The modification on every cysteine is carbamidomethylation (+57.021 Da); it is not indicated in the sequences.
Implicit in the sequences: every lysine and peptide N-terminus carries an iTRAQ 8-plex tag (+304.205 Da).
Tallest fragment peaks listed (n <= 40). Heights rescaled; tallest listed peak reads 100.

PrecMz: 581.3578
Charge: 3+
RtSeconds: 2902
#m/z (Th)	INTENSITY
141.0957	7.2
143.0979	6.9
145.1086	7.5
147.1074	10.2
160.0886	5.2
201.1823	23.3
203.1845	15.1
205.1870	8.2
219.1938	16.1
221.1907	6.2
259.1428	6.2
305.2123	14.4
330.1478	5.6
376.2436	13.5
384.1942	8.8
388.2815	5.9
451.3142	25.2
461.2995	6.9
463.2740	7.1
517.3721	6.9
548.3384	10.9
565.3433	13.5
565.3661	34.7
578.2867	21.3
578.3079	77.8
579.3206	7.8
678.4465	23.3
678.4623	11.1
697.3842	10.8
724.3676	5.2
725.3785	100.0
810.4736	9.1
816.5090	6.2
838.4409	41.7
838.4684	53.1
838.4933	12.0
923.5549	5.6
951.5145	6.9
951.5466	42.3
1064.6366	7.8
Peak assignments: 725.3785 is b4, 578.3079 is b3, 838.4684 is b5, 951.5466 is b6, 565.3661 is y2, 451.3142 is y1, 678.4465 is y3, 305.2123 is cleaved tag, 376.2436 is b1, 548.3384 is y2-NH3, 697.3842 is a4, 1064.6366 is b7, 463.2740 is b2, 923.5549 is a6
Possible sequences:
1. ASDFLLLLNK: 99%
Modified residues: only the fixed ones | Formula: C67[13C]14H136N18[15N]2O21 | Calculated mass: 1741.0599 Da | Mass error: -4.8 ppm | Protein match: Protein XRP2 (Rp2, Q9EPK2) | Location: 282-291 | Measured neutral mass: 1741.052 Da

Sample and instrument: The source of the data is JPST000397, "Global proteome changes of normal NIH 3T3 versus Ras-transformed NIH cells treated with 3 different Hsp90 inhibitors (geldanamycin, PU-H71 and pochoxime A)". The sample originates from Mus musculus. Experimental condition: material: cultured fibroblast cells; time: 24 h treatment; medium: DMEM with 10% fetal bovine serum; mixed in run: normal NIH-3T3 and Ras-transformed NIH-3T3 cells treated with vehicle (DMSO), geldanamycin, PU-H71 or pochoxime A. The sample was digested using trypsin. Instrument used: TripleTOF 5600.